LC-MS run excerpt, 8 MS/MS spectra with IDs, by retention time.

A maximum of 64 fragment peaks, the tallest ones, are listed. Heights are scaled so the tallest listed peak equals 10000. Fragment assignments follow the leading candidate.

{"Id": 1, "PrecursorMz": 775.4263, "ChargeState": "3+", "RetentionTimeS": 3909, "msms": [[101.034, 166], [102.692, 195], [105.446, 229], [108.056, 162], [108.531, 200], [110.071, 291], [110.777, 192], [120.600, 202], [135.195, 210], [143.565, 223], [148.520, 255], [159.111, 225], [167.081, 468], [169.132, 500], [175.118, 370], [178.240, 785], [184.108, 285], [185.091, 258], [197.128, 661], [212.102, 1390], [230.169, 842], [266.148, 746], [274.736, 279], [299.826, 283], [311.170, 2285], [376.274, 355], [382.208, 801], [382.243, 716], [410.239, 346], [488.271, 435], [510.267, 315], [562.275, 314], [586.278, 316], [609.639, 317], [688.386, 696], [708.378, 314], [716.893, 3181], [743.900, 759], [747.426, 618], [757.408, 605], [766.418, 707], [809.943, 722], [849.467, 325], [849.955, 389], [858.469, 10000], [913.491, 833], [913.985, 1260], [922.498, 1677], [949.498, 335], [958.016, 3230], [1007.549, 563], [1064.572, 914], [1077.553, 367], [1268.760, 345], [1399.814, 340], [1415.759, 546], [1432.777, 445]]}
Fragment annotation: y_1 +R 175.118, y_5 586.278, y_14 1432.777, y_14^2 716.893, y_16^2 +SV 809.943, y_17^2 +P 858.469, y_18^2 +Q 922.498, y_19^2 +A 958.016, y_20^2 +V 1007.549, y_21^2 +N 1064.572, b_2 +VP 197.128, b_3 +N 311.170, b_4 +V 410.239, y_10-NH3 1077.553, y_14-NH3 1415.759, y_14-NH3^2 708.378, y_17-H2O^2 849.467, y_17-NH3^2 849.955, y_18-H2O^2 913.491, y_18-NH3^2 913.985, y_19-NH3^2 949.498, a_2 169.132, a_4 382.243, internal PS-H2O 167.081, internal PN-CO 184.108, internal PS 185.091, internal PN 212.102, internal PNVA 382.208, internal PNVAQ 510.267
Call: VPNVAQPSVPVAAGPVVRPC[+57.0215]PGR
Certainty: 90%
Explained intensity: 75% | Order taken from the database: V1-P2, S8-V9, P10-R18, P19-G22

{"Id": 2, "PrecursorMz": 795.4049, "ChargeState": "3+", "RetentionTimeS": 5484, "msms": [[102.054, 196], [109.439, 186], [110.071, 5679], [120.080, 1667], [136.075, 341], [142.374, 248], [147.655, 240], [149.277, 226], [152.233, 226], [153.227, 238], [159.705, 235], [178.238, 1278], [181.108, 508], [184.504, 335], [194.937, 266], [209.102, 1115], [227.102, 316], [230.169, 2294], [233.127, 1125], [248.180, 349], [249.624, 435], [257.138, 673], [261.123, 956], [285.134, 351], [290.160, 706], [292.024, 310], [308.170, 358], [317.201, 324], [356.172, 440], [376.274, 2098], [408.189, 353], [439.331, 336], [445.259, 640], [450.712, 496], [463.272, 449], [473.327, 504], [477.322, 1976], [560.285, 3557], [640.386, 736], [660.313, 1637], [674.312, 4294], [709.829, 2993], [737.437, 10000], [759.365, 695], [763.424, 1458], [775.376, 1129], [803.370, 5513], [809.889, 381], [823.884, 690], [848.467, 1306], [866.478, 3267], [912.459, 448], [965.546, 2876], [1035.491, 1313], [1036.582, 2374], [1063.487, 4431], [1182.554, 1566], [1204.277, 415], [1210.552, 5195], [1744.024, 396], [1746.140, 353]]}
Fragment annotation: y_1 +K[+229.1629] 376.274, y_2 +T 477.322, y_3 +Y 640.386, y_4 +P 737.437, y_5 +E 866.478, y_6 +V 965.546, y_7 +A 1036.582, y_14^2 912.459, b_1 +[+229.1629]-S 317.201, b_2 +Q 445.259, b_3 +N[+0.9840] 560.285, b_6 +GGE 803.370, b_8 +PY 1063.487, b_9 +F 1210.552, b_10^2 +H 674.312, b_11^2 +A 709.829, b_12^2 +V 759.365, b_13^2 +E 823.884, y_5-H2O 848.467, a_6 775.376, a_8 1035.491, a_9 1182.554, internal HA-CO 181.108, internal HA 209.102, internal EP 227.102, internal PY-CO 233.127, internal FH-CO 257.138, internal PY 261.123, internal FH 285.134, internal HAV 308.170, internal FHA 356.172, internal PYF 408.189, immonium E 102.054, immonium H 110.071, immonium F 120.080, immonium Y 136.075, intact tag 230.169
Call: [+229.1629]-SQN[+0.9840]GGEPYFHAVEPYTK[+229.1629] selected as M+1
Certainty: 90%
Explained intensity: 86% | Order taken from the database: G4-E6, P7-Y8

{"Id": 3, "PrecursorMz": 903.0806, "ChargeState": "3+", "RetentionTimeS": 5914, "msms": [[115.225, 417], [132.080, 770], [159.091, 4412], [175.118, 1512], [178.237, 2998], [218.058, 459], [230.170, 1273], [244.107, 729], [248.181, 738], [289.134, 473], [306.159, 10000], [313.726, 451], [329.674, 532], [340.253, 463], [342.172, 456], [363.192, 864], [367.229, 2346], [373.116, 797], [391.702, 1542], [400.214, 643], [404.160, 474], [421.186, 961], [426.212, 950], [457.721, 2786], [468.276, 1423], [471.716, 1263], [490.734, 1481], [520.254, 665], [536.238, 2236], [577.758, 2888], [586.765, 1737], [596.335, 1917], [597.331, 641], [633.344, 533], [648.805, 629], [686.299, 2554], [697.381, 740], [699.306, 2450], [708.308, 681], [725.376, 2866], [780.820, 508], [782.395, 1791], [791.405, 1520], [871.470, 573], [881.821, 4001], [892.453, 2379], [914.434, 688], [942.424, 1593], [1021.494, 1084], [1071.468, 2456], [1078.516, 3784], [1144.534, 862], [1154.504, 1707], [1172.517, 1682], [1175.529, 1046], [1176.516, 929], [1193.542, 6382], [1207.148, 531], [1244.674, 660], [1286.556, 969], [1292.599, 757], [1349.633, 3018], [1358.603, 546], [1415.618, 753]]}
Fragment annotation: y_1 +R 175.118, y_2 +M 306.159, y_3 +D 421.186, y_4 +V 520.254, y_7 +GTL 791.405, y_8 +T 892.453, y_9 +E 1021.494, y_10 +G 1078.516, y_11 +N[+0.9840] 1193.542, y_13 +GV 1349.633, b_1 +[+229.1629]-H 367.229, b_2 +T 468.276, b_3 +Q 596.335, b_4 +E 725.376, b_4^2 363.192, b_5 +G 782.395, b_5^2 391.702, b_6 +C[+57.0215] 942.424, b_6^2 471.716, b_7 +E 1071.468, b_7^2 536.238, b_8 +T 1172.517, b_8^2 586.765, b_9 +W 1358.603, b_10 +G 1415.618, b_10^2 708.308, y_2-NH3 289.134, y_3-NH3 404.160, y_11-H2O 1175.529, y_11-NH3 1176.516, b_8-H2O 1154.504, b_8-H2O^2 577.758, b_10-H2O^2 699.306, a_4 697.381, a_6 914.434, internal GC[+57.0215] 218.058, internal WG 244.107, immonium W 159.091, intact tag 230.170
Call: [+229.1629]-HTQEGC[+57.0215]ETWGVN[+0.9840]GETGTLVDMR
Certainty: 90%
Explained intensity: 74% | Order taken from the database: G16-L18

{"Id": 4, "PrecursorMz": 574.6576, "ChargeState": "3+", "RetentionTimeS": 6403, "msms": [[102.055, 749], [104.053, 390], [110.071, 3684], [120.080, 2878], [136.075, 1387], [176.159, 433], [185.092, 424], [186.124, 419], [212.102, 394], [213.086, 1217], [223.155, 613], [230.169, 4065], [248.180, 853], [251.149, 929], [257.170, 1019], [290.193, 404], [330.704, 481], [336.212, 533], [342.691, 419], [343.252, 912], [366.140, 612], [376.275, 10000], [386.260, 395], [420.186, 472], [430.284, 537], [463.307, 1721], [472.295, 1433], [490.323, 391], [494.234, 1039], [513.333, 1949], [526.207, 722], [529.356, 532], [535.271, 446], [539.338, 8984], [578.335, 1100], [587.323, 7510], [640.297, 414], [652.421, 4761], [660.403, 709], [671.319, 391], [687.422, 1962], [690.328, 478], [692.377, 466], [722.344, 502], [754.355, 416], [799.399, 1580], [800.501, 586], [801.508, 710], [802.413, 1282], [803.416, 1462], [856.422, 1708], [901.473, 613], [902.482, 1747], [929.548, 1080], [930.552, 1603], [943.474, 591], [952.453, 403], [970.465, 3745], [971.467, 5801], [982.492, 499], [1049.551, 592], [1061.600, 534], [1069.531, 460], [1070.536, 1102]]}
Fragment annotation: y_1 +K[+229.1629] 376.275, y_2 +Y 539.338, y_3 +L 652.421, b_1 +[+229.1629]-L 343.252, b_2 +E 472.295, b_3 +D 587.323, b_5 +PD 799.399, b_6 +G 856.422, b_7 +N 970.465, b_8 +V 1069.531, b_7-H2O 952.453, internal DP-CO 185.092, internal DP 213.086, immonium E 102.055, immonium Y 136.075, intact tag 230.169, b_7 M+1 971.467, b_8 M+1 1070.536
Call: [+229.1629]-LEDPDGNVLYK[+229.1629] selected as M+1
Certainty: 99%
Explained intensity: 58% | Order taken from the database: P4-D5

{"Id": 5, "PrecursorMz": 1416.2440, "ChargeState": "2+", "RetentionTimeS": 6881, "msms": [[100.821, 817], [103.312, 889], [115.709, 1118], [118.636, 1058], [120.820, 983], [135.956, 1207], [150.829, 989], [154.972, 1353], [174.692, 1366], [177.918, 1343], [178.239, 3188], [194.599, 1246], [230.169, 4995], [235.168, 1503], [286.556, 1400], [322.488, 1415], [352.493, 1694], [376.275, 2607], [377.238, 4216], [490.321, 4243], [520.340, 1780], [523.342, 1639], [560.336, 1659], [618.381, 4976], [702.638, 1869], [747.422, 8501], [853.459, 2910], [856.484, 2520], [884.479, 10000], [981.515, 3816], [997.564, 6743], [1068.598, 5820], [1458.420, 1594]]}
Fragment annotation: y_1 +K[+229.1629] 376.275, y_2 +F 523.342, y_5 +SNE 853.459, y_6 +Q 981.515, b_1 +[+229.1629]-F 377.238, b_2 +L 490.321, b_3 +Q 618.381, b_4 +E 747.422, b_5 +H 884.479, b_6 +L 997.564, b_7 +A 1068.598, a_5 856.484, intact tag 230.169
Call: [+229.1629]-FLQEHLAPQAQEIDQSNEFK[+229.1629] selected as M+1
Certainty: 99%
Explained intensity: 69% | Order taken from the database: P8-D14, S16-E18

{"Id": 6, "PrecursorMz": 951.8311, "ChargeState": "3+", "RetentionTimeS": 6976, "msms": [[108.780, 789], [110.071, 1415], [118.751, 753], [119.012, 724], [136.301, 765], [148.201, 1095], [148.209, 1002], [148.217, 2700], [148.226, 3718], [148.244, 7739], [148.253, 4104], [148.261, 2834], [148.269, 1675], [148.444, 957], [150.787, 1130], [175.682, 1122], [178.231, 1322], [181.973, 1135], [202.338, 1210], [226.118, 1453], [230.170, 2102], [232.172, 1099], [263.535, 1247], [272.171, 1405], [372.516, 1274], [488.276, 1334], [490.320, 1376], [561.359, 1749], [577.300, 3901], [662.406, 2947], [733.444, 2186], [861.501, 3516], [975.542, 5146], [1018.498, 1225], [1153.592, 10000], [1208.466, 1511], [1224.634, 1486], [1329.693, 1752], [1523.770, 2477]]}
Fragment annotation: y_12 1153.592, y_12^2 577.300, y_13 +A 1224.634, y_16 +PTT 1523.770, b_2 +[+229.1629]-FL 490.320, b_3 +A 561.359, b_4 +T 662.406, b_5 +A 733.444, b_6 +Q 861.501, b_7 +N 975.542, b_11 1329.693, internal PAG 226.118, intact tag 230.170
Call: [+229.1629]-FLATAQNPAGEPTTAPPAQELGAASGR selected as M+1
Certainty: 90%
Explained intensity: 47% | Order taken from the database: F1-L2, P8-E11, P12-T14, P16-R27

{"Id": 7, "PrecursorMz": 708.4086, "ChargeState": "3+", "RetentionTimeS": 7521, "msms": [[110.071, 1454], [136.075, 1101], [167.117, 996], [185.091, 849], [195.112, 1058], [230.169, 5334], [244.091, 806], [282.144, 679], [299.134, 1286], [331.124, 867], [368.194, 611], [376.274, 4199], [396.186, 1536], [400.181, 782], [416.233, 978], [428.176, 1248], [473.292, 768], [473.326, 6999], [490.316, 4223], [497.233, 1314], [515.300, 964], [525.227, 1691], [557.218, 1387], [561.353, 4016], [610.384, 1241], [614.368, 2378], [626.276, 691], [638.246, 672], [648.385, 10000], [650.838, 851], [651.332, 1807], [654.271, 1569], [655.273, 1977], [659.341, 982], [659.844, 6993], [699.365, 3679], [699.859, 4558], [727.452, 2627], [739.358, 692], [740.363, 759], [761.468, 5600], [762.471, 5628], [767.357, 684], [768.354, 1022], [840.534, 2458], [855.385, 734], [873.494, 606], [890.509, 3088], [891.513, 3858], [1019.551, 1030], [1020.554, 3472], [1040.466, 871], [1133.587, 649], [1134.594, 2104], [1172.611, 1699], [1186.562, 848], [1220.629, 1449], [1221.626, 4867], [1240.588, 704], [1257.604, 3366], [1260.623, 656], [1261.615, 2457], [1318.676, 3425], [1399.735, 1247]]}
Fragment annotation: y_1 +K[+229.1629] 376.274, y_2 +P 473.326, y_3 +H 610.384, b_2 +[+229.1629]-AD 416.233, b_3 +V 515.300, b_4 +V 614.368, b_5 +L 727.452, b_6 +L 840.534, b_9 +C[+57.0215]GD 1172.611, b_11 +LN 1399.735, immonium H 110.071, intact tag 230.169
Call: [+229.1629]-ADVVLLC[+57.0215]GDLNLHPK[+229.1629] selected as M+1
Certainty: 99%
Explained intensity: 23% | Order taken from the database: A1-D2, C7-D9, L10-N11

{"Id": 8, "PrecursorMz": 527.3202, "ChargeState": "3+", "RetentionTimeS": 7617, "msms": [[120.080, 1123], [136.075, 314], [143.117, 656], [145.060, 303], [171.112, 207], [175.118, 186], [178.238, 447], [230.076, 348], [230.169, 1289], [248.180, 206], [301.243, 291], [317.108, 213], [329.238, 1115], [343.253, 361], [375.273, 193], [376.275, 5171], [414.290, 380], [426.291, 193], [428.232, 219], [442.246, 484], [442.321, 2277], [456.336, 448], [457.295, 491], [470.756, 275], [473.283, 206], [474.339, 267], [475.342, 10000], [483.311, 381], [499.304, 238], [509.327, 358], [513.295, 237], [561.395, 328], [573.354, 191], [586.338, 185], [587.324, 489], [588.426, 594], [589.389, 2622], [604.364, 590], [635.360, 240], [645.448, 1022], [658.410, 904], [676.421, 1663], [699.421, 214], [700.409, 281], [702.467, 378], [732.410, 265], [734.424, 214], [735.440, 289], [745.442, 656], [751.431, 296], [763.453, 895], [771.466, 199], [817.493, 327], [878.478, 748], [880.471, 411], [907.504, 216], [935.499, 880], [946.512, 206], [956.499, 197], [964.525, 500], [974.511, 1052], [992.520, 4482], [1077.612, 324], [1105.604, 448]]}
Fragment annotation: y_1 +K[+229.1629] 376.275, y_2 +V 475.342, y_3 +I 588.426, y_4 +G 645.448, y_5 +G 702.467, y_6 +N[+0.9840] 817.493, b_1 +[+229.1629]-V 329.238, b_2 +L 442.321, b_3 +F 589.389, b_4 +S 676.421, b_5 +S 763.453, b_6 +N[+0.9840] 878.478, b_7 +G 935.499, b_8 +G 992.520, b_9 +I 1105.604, b_4-H2O 658.410, b_5-H2O 745.442, b_8-H2O 974.511, a_1 301.243, a_3 561.395, a_7 907.504, a_8 964.525, a_9 1077.612, internal GI-CO 143.117, internal GI 171.112, internal N[+0.9840]GG 230.076, internal SN[+0.9840]GG 317.108, immonium F 120.080, intact tag 230.169
Call: [+229.1629]-VLFSSN[+0.9840]GGIVK[+229.1629]
Certainty: 99%
Explained intensity: 80% | Order taken from the database: none

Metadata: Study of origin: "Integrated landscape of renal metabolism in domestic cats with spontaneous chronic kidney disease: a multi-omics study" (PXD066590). Material from Felis catus was analysed. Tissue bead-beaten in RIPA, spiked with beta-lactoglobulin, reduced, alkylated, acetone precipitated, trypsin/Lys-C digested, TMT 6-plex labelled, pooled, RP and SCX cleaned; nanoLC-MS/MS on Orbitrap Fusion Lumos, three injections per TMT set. Conditions of this sample: material: kidney cortex. The protein sample was treated with trypsin for digestion. Spectrometer: Orbitrap Fusion Lumos.